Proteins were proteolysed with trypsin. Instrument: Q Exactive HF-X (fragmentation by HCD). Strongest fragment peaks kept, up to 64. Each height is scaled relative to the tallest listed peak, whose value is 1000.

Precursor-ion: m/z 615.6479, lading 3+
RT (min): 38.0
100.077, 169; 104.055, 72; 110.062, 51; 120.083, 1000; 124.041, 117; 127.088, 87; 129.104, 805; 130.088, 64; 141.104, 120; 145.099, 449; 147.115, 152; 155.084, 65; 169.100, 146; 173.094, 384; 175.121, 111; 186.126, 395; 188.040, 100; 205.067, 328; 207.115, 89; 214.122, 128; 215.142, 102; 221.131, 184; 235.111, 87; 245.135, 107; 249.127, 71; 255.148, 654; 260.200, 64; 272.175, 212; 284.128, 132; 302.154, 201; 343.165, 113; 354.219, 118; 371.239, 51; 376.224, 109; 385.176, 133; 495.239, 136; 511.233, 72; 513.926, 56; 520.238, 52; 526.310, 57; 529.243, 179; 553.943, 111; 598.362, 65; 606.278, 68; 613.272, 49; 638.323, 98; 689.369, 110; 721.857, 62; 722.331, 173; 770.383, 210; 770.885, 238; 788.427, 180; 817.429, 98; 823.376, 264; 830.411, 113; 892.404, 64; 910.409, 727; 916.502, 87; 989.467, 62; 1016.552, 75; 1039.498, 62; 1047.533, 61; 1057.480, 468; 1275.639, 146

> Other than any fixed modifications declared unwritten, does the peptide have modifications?
Nope.

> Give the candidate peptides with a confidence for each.
GKPADTPMMVQYHEIK (0.99)

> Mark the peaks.
M immonium 104.055 | y(1)-H2O 129.104 | y(1)-NH3 130.088 | y(1) 147.115 | b(2)-NH3 169.100 | b(2) 186.126 | y(2) 260.200 | b(4) 354.219 | y(4) 526.310 | y(14)+++ 553.943 | y(10)++ 638.323 | y(5) 689.369 | y(6) 817.429 | y(14)++ 830.411 | y(7) 916.502 | y(8) 1047.533 | y(10) 1275.639